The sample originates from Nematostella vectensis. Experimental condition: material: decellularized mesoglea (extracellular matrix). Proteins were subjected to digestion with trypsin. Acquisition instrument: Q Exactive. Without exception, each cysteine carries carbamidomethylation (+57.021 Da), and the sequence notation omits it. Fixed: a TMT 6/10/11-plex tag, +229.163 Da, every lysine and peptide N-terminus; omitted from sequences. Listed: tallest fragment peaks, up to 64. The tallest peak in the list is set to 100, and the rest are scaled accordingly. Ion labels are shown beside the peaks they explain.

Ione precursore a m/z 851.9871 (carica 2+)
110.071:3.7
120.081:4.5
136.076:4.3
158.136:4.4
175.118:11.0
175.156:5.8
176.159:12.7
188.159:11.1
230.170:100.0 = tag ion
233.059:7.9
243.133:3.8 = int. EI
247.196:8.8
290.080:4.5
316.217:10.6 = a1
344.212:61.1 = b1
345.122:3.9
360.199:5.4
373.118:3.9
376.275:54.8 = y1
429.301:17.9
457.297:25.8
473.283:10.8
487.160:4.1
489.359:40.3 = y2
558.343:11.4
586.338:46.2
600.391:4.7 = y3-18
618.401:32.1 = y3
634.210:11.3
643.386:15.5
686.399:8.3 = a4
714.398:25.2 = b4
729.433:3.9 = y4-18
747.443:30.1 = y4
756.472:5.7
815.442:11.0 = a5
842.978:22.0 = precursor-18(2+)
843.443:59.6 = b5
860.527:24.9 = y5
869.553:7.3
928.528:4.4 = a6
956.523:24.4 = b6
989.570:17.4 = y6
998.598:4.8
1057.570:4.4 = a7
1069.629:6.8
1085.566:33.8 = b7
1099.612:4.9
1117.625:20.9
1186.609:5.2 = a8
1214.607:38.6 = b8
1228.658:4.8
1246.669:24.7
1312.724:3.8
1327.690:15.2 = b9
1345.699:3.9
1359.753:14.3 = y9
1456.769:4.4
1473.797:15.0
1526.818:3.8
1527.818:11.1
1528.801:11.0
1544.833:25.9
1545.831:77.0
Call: NQEIELEELK
Assignment confidence: 0.99
Theoretical neutral mass: 1701.9555 Da | Matched intensity: 58% | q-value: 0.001 | Taxon: Nematostella vectensis | Observed mass: 1701.960 Da | Order taken from the database: Q2-I4